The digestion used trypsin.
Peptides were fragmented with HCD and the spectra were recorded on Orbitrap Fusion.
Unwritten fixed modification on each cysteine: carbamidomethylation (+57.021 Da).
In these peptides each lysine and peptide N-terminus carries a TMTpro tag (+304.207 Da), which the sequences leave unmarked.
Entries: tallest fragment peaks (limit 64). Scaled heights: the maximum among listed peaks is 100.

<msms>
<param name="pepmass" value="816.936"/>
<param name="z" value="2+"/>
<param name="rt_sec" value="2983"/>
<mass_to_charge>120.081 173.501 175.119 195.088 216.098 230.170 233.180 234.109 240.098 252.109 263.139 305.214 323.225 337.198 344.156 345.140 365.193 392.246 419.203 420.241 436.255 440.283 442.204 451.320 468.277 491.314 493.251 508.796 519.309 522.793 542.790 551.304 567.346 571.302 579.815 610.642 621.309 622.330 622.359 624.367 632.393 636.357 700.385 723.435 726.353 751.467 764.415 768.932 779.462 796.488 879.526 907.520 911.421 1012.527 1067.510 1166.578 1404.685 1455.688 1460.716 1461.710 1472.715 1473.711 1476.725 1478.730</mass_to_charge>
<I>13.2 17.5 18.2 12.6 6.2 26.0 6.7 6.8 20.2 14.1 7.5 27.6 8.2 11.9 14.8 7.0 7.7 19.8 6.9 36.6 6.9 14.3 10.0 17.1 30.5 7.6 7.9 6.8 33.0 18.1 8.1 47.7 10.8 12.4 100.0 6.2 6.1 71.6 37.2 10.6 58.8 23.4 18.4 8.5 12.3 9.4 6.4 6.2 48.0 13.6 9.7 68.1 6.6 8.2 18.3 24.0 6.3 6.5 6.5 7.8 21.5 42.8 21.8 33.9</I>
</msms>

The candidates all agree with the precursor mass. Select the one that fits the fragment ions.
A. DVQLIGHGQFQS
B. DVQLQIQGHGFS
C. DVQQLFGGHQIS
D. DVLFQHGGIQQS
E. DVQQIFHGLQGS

D, sequence DVLFQHGGIQQS.

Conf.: 99%
Ion assignments:
b8++ 579.815
b5+ 907.520
b3+ 632.393
b4+ 779.462
b7++ 551.304
b1+ 420.241
b2+ 519.309
whole tag 305.214
b9++ 636.357
a1+ 392.246
b10++ 700.385
b6++ 522.793
y3-H2O+ 344.156
int(HGG) 252.109
F immonium 120.081
int(HG) 195.088
b8-NH3++ 571.302
y7+ 726.353
a5+ 879.526
a4+ 751.467
b7-NH3++ 542.790
int(HGGI) 365.193
a2+ 491.314
y3-NH3+ 345.140
y2+ 234.109
b11++ 764.415
y2-H2O+ 216.098
Looks chimeric with: YVGVSSDSVGGFR, 2+, precursor 817.43. Ions: y1+ 175.119, b2+ 567.346, y6+ 622.330, b3+ 624.367, b4+ 723.435, y9+ 911.421, b7+ 1012.527, y11+ 1067.510, y12+ 1166.578